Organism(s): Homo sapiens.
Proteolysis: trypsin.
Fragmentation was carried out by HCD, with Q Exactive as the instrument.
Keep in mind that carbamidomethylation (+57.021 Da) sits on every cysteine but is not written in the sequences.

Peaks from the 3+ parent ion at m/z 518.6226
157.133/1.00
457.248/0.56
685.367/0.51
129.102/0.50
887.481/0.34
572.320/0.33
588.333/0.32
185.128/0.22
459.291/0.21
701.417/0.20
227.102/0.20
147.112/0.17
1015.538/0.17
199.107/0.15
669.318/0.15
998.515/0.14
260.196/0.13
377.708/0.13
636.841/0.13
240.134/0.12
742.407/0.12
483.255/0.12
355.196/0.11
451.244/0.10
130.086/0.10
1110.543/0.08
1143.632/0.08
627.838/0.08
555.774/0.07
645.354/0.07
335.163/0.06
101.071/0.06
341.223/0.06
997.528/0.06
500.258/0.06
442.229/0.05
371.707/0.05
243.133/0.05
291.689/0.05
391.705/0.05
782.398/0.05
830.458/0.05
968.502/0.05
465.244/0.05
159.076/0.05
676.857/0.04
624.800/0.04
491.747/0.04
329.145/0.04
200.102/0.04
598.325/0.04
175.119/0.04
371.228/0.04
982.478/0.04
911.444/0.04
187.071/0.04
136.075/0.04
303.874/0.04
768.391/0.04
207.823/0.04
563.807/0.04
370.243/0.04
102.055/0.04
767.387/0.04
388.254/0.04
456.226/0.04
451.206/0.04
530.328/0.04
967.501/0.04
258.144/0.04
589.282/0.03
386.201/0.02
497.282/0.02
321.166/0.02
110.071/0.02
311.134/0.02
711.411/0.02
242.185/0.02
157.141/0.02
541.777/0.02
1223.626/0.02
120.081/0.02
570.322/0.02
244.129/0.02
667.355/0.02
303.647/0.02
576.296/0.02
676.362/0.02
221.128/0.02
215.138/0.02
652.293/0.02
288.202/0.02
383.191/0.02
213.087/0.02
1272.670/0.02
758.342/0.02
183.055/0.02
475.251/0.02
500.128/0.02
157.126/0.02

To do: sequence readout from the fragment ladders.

A neutral mass of 1552.846 Da follows from the precursor at m/z 518.6226 with charge 3+.

Start at 19.018 (water plus a proton) and follow the y series from the C-terminus:
y1 147.112: +128.094 = K
y2 260.196: +113.084 = L/I
y3 388.254: +128.058 = Q
y4 459.291: +71.037 = A
y5 588.333: +129.042 = E
y6 701.417: +113.084 = L/I
y7 830.458: +129.041 = E
y8 887.481: +57.023 = G
y9 1015.538: +128.057 = Q
y10 1143.632: +128.094 = K
y11 1272.670: +129.038 = E
Gap between the last y ion and the whole peptide (MH+): 281.18 = an unread stretch

Sequence with mass gaps: {281.18}EKQGELEAQLK. Leu and Ile weigh the same, so both are written L.

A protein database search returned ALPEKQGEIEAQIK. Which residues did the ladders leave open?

ALP weighs 281.174, for the gap of 281.18.
Its calculated mass is 1552.846 Da, and the precursor gives 1552.846.

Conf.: firm, 99%
Peak assignments: {"157.13": "a2", "457.25": "y12(3+)", "685.37": "y12(2+)", "129.10": "y1-H2O", "887.48": "y8", "572.32": "y10(2+)", "588.33": "y5", "185.13": "b2", "459.29": "y4", "701.42": "y6", "227.10": "PE internal", "147.11": "y1", "1015.54": "y9", "199.11": "PE-CO internal", "669.32": "PEKQGE internal", "998.52": "y9-NH3", "260.20": "y2", "636.84": "y11(2+)", "240.13": "EK-H2O internal", "483.26": "PEKQ internal", "355.20": "PEK internal", "130.09": "y1-NH3", "1143.63": "y10", "627.84": "y11-H2O(2+)", "101.07": "imm. Q", "997.53": "y9-H2O", "442.23": "IEAQ internal", "243.13": "EI internal", "830.46": "y7", "159.08": "GE-CO internal", "676.86": "y12-NH3(2+)", "329.15": "EAQ internal", "200.10": "AQ internal", "371.23": "y3-NH3", "187.07": "GE internal", "563.81": "y10-NH3(2+)", "370.24": "y3-H2O", "102.06": "imm. E", "388.25": "y3", "258.14": "EK internal", "386.20": "EKQ internal", "311.13": "EAQ-H2O internal", "242.19": "y2-H2O", "570.32": "y5-H2O", "676.36": "y12-H2O(2+)", "215.14": "EI-CO internal", "1272.67": "y11", "475.25": "b9-NH3(2+)"}